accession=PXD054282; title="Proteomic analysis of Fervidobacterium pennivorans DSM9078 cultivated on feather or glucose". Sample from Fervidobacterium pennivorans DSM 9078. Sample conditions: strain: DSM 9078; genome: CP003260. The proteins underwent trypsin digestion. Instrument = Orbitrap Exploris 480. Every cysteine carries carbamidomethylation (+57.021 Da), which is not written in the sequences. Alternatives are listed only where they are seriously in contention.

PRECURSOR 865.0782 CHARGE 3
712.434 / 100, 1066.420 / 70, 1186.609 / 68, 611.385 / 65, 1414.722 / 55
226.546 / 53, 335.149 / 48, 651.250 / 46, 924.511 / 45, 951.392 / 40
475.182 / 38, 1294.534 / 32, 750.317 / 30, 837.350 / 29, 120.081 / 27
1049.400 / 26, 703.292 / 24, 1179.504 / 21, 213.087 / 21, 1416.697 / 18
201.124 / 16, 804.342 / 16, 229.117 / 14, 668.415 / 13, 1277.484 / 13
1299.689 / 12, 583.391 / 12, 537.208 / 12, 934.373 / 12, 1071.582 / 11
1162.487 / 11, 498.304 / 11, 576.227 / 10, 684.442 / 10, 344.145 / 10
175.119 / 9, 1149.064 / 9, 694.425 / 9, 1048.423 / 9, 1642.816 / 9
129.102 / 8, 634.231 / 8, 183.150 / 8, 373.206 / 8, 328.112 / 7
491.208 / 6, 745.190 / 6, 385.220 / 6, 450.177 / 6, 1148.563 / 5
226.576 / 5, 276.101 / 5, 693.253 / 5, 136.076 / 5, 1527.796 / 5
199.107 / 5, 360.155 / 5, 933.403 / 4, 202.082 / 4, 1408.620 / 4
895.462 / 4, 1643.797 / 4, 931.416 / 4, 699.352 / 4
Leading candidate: RVELITPDFDLDIDNSVNSDCR
Confidence: 0.99
Alternative assignments: n/a
PTMs: only the fixed ones
Formula: C108H173N31O41S
Monoisotopic mass: 2592.2126 Da
Error: +0.1 ppm
Explained intensity: 81%
Bonds covered: 18 of 21
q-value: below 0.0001
Specificity: one end was not made by the enzyme
Residues the ladder does not order: R1-E3, P7-D8
Peak annotations:
mz,ion
120.081,b2-NH3++
175.119,y1
199.107,int TP
201.124,int VE-CO
202.082,int NS
213.087,int PD
229.117,int VE
335.149,y2
344.145,int DLD
360.155,int PDF
385.220,b3
450.177,y3
475.182,int PDFD
498.304,b4
537.208,y4
583.391,a5
611.385,b5
634.231,y5-NH3
651.250,y5
684.442,a6
694.425,b6-H2O
699.352,b12-NH3++
703.292,int PDFDLD
712.434,b6
750.317,y6
837.350,y7
924.511,b8
934.373,y8-NH3
951.392,y8
1049.400,y9-NH3
1066.420,y9
1071.582,b9
1162.487,y10-NH3
1179.504,y10
1186.609,b10
1294.534,y11
1299.689,b11
1414.722,b12
1527.796,b13
1642.816,b14